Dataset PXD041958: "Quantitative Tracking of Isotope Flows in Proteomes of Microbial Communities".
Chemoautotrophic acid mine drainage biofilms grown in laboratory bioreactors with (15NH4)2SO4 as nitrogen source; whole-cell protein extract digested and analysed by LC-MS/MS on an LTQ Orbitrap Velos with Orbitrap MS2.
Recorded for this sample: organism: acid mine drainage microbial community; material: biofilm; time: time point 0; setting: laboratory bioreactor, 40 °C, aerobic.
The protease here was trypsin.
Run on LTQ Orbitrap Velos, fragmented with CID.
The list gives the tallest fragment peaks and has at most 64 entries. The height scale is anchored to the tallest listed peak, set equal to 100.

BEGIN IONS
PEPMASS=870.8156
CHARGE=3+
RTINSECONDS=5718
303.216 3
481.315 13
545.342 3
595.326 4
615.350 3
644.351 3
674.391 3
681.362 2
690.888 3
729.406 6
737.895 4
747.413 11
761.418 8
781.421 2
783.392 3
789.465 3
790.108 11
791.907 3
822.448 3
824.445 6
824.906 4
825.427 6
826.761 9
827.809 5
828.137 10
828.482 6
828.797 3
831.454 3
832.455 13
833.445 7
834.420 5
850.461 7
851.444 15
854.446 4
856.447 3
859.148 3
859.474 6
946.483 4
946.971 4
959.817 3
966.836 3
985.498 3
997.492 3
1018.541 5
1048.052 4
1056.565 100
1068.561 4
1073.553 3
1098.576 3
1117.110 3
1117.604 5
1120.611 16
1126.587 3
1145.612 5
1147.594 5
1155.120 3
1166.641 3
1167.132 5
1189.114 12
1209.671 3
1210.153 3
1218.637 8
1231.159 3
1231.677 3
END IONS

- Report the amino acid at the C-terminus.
  Arginine (R)

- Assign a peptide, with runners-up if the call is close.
    EIKKPELEAQLIAESVASQ[Deamidated]LEKR, high

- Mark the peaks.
  1056.57: y19++, 1120.61: y20++, 481.32: b4-H2O, 832.46: y7, 790.11: y21+++, 747.41: y20+++, 828.14: y22+++ M+1, 1218.64: y11, 761.42: y6, 1018.54: y9, 827.81: y22+++, 1147.59: y10, 1145.61: b21-H2O++, 1048.05: y19-NH3++, 303.22: y2, 822.45: y15++, 1209.67: b22-H2O++, 674.39: y5, 831.45: b15-H2O++, 1210.15: b22-NH3++, 545.34: y4, 1166.64: b10